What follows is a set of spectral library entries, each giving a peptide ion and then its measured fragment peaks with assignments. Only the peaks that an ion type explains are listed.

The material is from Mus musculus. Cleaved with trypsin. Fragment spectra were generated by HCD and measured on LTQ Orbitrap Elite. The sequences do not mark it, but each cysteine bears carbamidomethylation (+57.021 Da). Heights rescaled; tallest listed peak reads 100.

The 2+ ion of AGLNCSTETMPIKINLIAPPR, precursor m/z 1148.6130
175.120:12 "y1+"
242.151:6 "b3+"
352.200:11 "y3-NH3+"
356.198:8 "b4+"
369.227:45 "y3+"
440.265:30 "y4+"
553.347:9 "y5+"
780.480:23 "y7+"
893.561:19 "y8+"
916.394:9 "b9-H2O+"
934.393:6 "b9+"
971.023:8 "y17++"
971.531:12 "y17++ iso1"
1021.664:20 "y9+"
1028.052:6 "y18++"
1028.559:15 "y18++ iso1"
1047.443:7 "b10-H2O+"
1084.573:9 "y19++"
1139.611:7 "prec-H2O++"
1140.115:23 "prec-NH3++"
1231.803:100 "y11+"
1362.847:27 "y12+"
1463.893:27 "y13+"
1592.923:13 "y14+"
1693.971:11 "y15+"
1781.026:10 "y16+"
Estimated probability: 99%